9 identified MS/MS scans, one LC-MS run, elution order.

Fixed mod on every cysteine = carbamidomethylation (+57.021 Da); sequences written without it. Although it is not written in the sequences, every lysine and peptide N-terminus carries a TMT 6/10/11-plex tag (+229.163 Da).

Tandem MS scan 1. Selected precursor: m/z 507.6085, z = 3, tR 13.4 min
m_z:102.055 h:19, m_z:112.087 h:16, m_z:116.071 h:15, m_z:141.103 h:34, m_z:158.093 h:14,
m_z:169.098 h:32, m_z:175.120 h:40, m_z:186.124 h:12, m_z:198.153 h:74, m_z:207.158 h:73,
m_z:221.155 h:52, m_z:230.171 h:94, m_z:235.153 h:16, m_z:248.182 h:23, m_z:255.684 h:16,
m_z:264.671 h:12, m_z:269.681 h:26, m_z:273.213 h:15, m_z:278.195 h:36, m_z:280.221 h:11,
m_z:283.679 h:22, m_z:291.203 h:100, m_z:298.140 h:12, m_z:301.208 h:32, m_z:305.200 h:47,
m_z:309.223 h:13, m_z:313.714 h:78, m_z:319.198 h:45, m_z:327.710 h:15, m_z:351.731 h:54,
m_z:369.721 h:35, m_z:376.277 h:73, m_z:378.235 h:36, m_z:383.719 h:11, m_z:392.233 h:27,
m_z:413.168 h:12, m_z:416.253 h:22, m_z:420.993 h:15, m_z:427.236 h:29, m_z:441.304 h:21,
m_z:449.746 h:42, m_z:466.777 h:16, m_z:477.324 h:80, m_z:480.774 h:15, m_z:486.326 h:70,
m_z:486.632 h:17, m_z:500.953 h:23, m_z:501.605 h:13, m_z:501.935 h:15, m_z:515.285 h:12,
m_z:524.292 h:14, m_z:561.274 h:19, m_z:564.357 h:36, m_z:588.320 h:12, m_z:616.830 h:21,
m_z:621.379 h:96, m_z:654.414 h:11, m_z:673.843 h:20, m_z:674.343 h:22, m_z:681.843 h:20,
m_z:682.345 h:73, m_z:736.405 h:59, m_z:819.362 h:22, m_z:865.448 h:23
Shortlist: {"KDEESAGGNR": "90%"}
Molecular formula: C56[13C]8H107N17[15N]2O23
Mass error: +2.7 ppm
Organism: Oreochromis niloticus
Residues whose order the peaks leave open: K1-D2, A6-G7
Interpreted peaks: 102.06 -> imm. E; 112.09 -> imm. R-NH3; 158.09 -> y1-NH3; 175.12 -> y1; 230.17 -> whole tag; 351.73 -> b2 2+; 416.25 -> b3 2+; 480.77 -> b4 2+; 501.61 -> precursor-H2O 3+; 501.94 -> precursor-NH3 3+; 515.29 -> b5-H2O 2+; 524.29 -> b5 2+; 561.27 -> y6; 588.32 -> b7 2+; 616.83 -> b8 2+; 819.36 -> y8

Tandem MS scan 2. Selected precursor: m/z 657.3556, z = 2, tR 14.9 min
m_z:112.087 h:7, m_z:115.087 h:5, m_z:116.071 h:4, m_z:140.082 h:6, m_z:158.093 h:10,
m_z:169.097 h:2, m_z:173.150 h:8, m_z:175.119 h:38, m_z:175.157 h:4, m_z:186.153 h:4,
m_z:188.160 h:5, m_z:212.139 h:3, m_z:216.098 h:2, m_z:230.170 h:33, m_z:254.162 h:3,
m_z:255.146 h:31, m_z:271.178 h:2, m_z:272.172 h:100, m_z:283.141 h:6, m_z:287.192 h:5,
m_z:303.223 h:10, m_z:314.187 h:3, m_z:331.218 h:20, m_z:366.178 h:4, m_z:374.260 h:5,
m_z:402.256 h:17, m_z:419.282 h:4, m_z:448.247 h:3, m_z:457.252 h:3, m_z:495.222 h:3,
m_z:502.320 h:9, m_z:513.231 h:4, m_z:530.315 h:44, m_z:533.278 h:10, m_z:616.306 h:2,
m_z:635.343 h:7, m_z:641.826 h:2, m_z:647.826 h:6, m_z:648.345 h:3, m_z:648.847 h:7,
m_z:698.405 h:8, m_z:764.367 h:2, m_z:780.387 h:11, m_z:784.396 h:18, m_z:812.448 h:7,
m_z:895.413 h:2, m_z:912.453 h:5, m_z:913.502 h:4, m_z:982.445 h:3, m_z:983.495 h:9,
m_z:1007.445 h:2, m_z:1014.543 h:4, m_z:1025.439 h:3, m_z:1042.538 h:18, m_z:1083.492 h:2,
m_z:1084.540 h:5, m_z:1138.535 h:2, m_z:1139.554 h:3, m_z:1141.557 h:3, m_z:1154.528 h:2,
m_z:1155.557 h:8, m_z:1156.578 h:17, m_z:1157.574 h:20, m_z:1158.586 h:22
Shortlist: {"TAQPANTEPR": "99%"}
Molecular formula: C52[13C]4H93N16[15N]O19
Mass error: +2.2 ppm
Organism: Oreochromis niloticus
Residues whose order the peaks leave open: P4-A5
Interpreted peaks: 112.09 -> imm. R-NH3; 158.09 -> y1-NH3; 169.10 -> internal-PA; 175.12 -> y1; 216.10 -> internal-NT; 230.17 -> whole tag; 254.16 -> y2-H2O; 255.15 -> y2-NH3; 272.17 -> y2; 283.14 -> internal-PAN; 303.22 -> a1; 331.22 -> b1; 374.26 -> a2; 402.26 -> b2; 502.32 -> a3; 513.23 -> internal-PANTE; 530.32 -> b3; 616.31 -> y5; 648.35 -> precursor-H2O 2+; 648.85 -> precursor-NH3 2+; 698.41 -> b5; 784.40 -> y7; 812.45 -> b6; 912.45 -> y8; 913.50 -> b7; 983.50 -> y9; 1014.54 -> a8; 1042.54 -> b8
Likely also present: TSDSSGSSSIR, charge 2, m/z 656.83; its peaks: 533.28 -> b3; 764.37 -> b6; 780.39 -> y8; 895.41 -> y9; 982.45 -> y10

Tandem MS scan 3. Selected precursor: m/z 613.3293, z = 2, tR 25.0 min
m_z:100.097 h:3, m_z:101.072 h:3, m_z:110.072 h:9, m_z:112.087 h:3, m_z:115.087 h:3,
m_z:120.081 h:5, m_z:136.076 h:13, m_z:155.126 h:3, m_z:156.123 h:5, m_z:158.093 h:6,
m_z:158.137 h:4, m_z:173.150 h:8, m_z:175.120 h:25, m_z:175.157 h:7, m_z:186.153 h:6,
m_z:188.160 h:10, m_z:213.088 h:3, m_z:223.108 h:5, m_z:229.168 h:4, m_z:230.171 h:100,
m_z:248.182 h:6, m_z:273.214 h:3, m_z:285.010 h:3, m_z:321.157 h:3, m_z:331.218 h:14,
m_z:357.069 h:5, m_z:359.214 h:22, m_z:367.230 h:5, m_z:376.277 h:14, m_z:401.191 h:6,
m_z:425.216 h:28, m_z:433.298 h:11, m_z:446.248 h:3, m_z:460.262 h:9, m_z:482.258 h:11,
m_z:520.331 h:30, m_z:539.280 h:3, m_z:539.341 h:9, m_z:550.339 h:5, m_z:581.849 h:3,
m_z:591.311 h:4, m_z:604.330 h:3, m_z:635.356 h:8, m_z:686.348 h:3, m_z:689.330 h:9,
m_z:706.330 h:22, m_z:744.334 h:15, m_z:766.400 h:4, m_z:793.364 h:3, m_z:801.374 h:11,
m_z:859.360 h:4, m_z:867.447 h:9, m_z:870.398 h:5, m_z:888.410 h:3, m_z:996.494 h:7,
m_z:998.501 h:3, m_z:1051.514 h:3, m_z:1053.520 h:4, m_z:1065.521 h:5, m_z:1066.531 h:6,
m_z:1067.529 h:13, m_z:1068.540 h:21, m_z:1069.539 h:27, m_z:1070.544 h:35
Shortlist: {"ETMDSGK": "99%"}
Molecular formula: C45[13C]8H90N10[15N]2O18S
Mass error: +1.2 ppm
Residues whose order the peaks leave open: none
Interpreted peaks: 230.17 -> whole tag; 331.22 -> a1; 359.21 -> b1; 376.28 -> y1; 433.30 -> y2; 460.26 -> b2; 520.33 -> y3; 604.33 -> precursor-H2O 2+; 635.36 -> y4; 706.33 -> b4; 766.40 -> y5; 793.36 -> b5; 867.45 -> y6

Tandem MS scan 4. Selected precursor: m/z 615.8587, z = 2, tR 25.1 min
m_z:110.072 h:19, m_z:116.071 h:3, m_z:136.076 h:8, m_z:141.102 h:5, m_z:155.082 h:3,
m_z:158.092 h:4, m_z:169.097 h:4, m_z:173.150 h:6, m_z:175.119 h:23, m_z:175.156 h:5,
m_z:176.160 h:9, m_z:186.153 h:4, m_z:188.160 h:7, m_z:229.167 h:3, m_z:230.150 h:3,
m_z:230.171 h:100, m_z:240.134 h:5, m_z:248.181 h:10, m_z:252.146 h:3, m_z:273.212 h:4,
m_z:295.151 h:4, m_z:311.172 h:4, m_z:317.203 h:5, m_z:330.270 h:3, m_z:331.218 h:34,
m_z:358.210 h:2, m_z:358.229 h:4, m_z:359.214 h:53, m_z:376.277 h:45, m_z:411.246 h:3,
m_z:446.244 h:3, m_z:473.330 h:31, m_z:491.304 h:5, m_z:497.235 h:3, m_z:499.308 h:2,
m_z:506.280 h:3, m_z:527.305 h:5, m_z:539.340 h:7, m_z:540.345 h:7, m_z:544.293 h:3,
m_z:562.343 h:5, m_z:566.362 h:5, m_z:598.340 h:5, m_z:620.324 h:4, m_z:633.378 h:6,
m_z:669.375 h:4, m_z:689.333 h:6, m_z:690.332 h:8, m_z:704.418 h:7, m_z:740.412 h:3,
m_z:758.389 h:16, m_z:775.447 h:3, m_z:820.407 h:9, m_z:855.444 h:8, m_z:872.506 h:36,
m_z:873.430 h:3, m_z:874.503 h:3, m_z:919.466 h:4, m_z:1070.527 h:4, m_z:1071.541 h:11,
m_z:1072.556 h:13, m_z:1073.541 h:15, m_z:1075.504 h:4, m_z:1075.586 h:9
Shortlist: {"EPAAAADK": "99%"}
Molecular formula: C48[13C]8H93N11[15N]2O17
Mass error: +0.6 ppm
Organism: Oreochromis niloticus
Residues whose order the peaks leave open: none
Interpreted peaks: 230.17 -> whole tag; 240.13 -> internal-PAA; 311.17 -> internal-PAAA; 331.22 -> a1; 359.21 -> b1; 376.28 -> y1; 491.30 -> y2; 497.24 -> internal-PAAAAD; 499.31 -> a3; 527.31 -> b3; 562.34 -> y3; 598.34 -> b4; 633.38 -> y4; 669.38 -> b5; 704.42 -> y5; 740.41 -> b6; 775.45 -> y6; 855.44 -> b7; 872.51 -> y7

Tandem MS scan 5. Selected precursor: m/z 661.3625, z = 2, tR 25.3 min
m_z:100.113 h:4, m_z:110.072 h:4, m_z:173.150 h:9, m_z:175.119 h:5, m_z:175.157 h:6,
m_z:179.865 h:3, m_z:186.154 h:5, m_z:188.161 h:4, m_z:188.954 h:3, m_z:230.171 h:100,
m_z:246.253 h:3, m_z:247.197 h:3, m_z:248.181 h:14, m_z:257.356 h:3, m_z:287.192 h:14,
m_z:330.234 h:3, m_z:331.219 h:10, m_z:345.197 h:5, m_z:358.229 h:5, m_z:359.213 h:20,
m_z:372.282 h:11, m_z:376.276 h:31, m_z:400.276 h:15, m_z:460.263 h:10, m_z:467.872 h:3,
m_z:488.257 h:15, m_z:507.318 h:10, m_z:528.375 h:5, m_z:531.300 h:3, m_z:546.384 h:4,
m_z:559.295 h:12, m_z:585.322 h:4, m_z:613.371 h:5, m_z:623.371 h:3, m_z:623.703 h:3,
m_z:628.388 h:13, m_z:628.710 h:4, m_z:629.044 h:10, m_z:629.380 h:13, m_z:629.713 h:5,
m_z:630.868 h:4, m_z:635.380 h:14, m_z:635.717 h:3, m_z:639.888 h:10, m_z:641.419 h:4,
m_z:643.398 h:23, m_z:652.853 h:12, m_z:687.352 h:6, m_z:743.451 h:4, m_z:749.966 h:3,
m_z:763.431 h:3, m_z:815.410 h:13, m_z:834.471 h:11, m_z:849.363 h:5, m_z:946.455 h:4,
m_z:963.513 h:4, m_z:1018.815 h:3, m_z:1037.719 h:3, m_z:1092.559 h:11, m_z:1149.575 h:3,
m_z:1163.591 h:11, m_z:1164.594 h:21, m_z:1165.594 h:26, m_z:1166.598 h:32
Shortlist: {"EEAQQMK": "99%"}
Molecular formula: C50[13C]8H98N12[15N]2O18S
Mass error: -0.7 ppm
Organism: Oreochromis niloticus
Residues whose order the peaks leave open: none
Interpreted peaks: 230.17 -> whole tag; 331.22 -> a1; 359.21 -> b1; 376.28 -> y1; 460.26 -> a2; 488.26 -> b2; 507.32 -> y2; 531.30 -> a3; 559.30 -> b3; 635.38 -> y3; 652.85 -> precursor-NH3 2+; 687.35 -> b4; 763.43 -> y4; 815.41 -> b5; 834.47 -> y5; 946.46 -> b6; 963.51 -> y6

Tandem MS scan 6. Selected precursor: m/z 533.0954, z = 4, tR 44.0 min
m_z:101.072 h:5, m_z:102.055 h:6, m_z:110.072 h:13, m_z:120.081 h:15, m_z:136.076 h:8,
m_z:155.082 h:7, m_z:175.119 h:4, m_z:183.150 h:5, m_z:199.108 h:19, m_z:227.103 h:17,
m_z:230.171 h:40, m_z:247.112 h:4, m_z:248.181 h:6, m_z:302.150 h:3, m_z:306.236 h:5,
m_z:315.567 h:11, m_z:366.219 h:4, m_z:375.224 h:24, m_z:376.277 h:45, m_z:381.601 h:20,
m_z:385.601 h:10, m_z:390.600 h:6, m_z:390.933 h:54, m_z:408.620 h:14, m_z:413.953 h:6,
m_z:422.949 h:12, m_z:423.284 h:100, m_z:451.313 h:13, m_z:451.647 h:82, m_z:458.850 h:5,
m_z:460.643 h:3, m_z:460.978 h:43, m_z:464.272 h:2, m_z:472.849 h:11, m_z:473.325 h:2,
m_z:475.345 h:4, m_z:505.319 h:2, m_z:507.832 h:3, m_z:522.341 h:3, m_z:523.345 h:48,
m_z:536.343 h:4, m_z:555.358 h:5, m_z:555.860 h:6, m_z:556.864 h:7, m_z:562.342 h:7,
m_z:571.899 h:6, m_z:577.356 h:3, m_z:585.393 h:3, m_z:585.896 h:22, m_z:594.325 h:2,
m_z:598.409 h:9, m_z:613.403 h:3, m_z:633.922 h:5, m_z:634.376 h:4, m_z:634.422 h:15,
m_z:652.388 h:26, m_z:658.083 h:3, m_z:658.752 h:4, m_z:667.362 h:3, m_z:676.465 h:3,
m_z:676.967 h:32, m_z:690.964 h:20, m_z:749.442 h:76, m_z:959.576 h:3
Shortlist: {"KKPEPIPEFK": "99%"}
Molecular formula: C90[13C]16H173N17[15N]4O23
Mass error: +4.4 ppm
Organism: Oreochromis niloticus
Residues whose order the peaks leave open: K1-K2, P3-E4
Interpreted peaks: 102.06 -> imm. E; 120.08 -> imm. F; 199.11 -> internal-PE-CO; 227.10 -> internal-PE; 230.17 -> whole tag; 315.57 -> b2 3+; 366.22 -> y4-H2O 2+; 375.22 -> y4 2+; 376.28 -> y1; 390.93 -> b4 3+; 423.28 -> b5 3+; 460.98 -> b6 3+; 472.85 -> b2 2+; 523.35 -> y2; 536.34 -> b8 3+; 585.90 -> b4 2+; 634.38 -> y3-H2O; 634.42 -> b5 2+; 652.39 -> y3; 690.96 -> b6 2+; 749.44 -> y4; 959.58 -> y6

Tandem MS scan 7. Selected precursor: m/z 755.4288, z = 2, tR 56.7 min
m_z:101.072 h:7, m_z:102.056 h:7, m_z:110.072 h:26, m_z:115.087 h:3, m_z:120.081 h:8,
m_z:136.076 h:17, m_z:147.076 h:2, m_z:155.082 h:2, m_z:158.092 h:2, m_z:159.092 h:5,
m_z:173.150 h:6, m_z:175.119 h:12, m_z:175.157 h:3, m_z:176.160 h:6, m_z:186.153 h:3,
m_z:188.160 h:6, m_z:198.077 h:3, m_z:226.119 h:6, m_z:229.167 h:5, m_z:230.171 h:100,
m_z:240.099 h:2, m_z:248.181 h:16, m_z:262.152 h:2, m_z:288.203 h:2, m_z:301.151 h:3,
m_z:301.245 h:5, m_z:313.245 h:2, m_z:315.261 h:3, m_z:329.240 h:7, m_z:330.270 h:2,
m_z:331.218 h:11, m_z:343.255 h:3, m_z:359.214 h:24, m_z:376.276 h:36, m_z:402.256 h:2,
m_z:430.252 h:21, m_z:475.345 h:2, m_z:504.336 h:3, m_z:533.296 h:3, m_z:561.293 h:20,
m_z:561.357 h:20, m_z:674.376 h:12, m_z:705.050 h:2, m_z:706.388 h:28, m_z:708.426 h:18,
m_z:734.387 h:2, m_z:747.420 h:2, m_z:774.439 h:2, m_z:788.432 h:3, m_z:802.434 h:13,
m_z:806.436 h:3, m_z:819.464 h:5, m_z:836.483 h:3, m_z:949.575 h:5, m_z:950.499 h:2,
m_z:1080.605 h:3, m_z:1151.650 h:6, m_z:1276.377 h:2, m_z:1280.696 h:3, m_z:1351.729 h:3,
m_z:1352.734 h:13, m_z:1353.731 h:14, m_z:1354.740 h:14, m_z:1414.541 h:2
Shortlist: {"EAMLQFGQK": "99%"}
Molecular formula: C62[13C]8H114N14[15N]2O18S
Mass error: +0.2 ppm
Organism: Oreochromis niloticus
Residues whose order the peaks leave open: none
Interpreted peaks: 101.07 -> imm. Q; 102.06 -> imm. E; 120.08 -> imm. F; 230.17 -> whole tag; 331.22 -> a1; 359.21 -> b1; 376.28 -> y1; 402.26 -> a2; 430.25 -> b2; 504.34 -> y2; 533.30 -> a3; 561.29 -> b3; 561.36 -> y3; 674.38 -> b4; 708.43 -> y4; 774.44 -> a5; 802.43 -> b5; 819.46 -> y5-NH3; 836.48 -> y5; 949.58 -> y6; 1080.61 -> y7; 1151.65 -> y8

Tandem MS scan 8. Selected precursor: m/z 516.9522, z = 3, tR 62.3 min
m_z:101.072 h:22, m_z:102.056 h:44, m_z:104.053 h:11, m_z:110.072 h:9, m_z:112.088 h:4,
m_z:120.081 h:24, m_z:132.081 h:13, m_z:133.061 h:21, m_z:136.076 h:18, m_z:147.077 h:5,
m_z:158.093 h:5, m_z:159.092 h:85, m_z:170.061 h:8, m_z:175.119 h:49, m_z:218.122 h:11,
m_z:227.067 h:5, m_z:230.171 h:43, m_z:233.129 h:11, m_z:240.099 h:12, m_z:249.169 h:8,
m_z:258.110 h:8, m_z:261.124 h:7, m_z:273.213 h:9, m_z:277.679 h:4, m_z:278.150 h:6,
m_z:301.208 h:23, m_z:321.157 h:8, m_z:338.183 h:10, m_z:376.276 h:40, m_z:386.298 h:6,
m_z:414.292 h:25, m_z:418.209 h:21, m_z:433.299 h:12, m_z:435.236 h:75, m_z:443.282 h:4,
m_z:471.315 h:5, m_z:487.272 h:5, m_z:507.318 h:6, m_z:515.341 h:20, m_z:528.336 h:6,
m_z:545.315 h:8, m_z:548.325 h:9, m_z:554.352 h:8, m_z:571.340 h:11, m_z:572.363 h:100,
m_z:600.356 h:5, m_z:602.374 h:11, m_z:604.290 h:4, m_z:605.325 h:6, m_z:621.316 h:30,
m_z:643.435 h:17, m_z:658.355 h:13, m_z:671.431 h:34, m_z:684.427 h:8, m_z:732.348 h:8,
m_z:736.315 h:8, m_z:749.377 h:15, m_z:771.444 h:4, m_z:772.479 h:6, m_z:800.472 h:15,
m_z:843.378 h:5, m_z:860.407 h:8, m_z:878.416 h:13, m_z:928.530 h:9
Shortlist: {"ALTGVEQWPYR": "99%"}
Molecular formula: C69[13C]4H110N17[15N]O19
Mass error: +3.1 ppm
Organism: Oreochromis niloticus
Residues whose order the peaks leave open: none
Interpreted peaks: 101.07 -> imm. Q; 102.06 -> imm. E; 112.09 -> imm. R-NH3; 136.08 -> imm. Y; 158.09 -> y1-NH3; 159.09 -> imm. W; 175.12 -> y1; 218.12 -> y3 2+; 230.17 -> whole tag; 233.13 -> internal-PY-CO; 240.10 -> internal-EQ-H2O; 258.11 -> internal-EQ; 261.12 -> internal-PY; 273.21 -> a1; 301.21 -> b1; 321.16 -> y2-NH3; 338.18 -> y2; 386.30 -> a2; 414.29 -> b2; 418.21 -> y3-NH3; 435.24 -> y3; 515.34 -> b3; 554.35 -> b4-H2O; 572.36 -> b4; 604.29 -> y4-NH3; 621.32 -> y4; 643.44 -> a5; 671.43 -> b5; 732.35 -> y5-NH3; 749.38 -> y5; 772.48 -> a6; 800.47 -> b6; 860.41 -> y6-H2O; 878.42 -> y6; 928.53 -> b7

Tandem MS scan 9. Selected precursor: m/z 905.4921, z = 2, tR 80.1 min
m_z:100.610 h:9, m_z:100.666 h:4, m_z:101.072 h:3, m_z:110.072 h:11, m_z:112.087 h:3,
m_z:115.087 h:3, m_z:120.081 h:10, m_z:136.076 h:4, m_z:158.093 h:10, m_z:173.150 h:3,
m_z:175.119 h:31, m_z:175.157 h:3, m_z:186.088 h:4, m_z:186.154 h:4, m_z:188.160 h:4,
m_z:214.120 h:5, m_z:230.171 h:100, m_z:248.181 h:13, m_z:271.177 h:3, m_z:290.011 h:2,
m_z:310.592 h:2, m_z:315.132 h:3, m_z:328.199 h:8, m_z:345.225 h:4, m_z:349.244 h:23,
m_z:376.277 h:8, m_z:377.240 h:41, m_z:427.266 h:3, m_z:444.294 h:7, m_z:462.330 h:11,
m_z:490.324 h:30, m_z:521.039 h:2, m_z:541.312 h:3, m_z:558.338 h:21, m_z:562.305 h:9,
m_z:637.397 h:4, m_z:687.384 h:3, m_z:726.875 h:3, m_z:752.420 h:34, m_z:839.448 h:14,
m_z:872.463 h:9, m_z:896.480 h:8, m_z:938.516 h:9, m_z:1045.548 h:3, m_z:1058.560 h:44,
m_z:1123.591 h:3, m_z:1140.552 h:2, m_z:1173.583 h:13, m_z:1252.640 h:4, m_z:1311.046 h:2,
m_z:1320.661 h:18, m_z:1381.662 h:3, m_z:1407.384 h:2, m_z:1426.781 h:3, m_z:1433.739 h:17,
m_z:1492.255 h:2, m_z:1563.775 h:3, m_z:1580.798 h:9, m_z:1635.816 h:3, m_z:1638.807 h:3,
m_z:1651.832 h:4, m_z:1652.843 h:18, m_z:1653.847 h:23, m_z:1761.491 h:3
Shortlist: {"FLFDSVNAENVGLR": "99%"}
Molecular formula: C79[13C]4H129N20[15N]O24
Mass error: +4.0 ppm
Organism: Oreochromis niloticus
Residues whose order the peaks leave open: N7-A8, G12-L13
Interpreted peaks: 112.09 -> imm. R-NH3; 120.08 -> imm. F; 158.09 -> y1-NH3; 175.12 -> y1; 186.09 -> internal-NA; 214.12 -> internal-VN; 230.17 -> whole tag; 271.18 -> y2-NH3; 315.13 -> internal-NAE; 328.20 -> y3-NH3; 345.23 -> y3; 349.24 -> a1; 377.24 -> b1; 427.27 -> y4-NH3; 444.29 -> y4; 462.33 -> a2; 490.32 -> b2; 541.31 -> y5-NH3; 558.34 -> y5; 637.40 -> b3; 687.38 -> y6; 752.42 -> b4; 839.45 -> b5; 872.46 -> y8; 896.48 -> precursor-H2O 2+; 938.52 -> b6; 1058.56 -> y10; 1123.59 -> b8; 1173.58 -> y11; 1252.64 -> b9; 1320.66 -> y12; 1433.74 -> y13

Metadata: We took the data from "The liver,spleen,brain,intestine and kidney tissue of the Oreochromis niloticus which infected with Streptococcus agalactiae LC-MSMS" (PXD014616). The sample was taken from Oreochromis niloticus niloticus. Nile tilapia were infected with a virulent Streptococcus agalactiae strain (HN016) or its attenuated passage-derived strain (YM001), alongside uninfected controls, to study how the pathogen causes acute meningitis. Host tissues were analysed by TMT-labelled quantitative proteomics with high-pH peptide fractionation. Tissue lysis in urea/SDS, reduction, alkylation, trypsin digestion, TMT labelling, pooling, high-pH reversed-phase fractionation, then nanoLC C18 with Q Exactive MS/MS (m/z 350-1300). Sample conditions: fraction: 5. Proteins were cut into peptides with trypsin. The instrument was Q Exactive, and the fragmentation method was HCD.